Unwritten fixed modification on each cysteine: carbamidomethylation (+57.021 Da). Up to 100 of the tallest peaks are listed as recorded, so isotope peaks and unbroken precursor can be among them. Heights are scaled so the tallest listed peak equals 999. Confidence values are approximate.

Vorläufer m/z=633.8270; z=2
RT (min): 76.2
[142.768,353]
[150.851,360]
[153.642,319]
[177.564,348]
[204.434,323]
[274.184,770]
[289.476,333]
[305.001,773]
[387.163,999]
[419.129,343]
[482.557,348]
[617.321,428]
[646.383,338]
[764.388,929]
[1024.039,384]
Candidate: QFQVFLDDVR (fairly confident)
Mass error: -0.8 ppm
Intensity explained: 43%
Bond coverage: 3 of 9
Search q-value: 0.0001
Source protein: Acyl-CoA dehydrogenase FadE12 (fadE12, P9WQG3)
Protein positions: 211-220
Fragment annotation: y2 = 274.184; b3-NH3 = 387.163; y5 = 617.321; y6 = 764.388

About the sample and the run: Source organism: Mycobacterium tuberculosis. Conditions of this sample: material: cells; medium: Middlebrook 7H9 with OADC; extract: whole-cell lysate, in-gel trypsin digest. Digestion of the proteins employed trypsin. These spectra were measured on Q Exactive.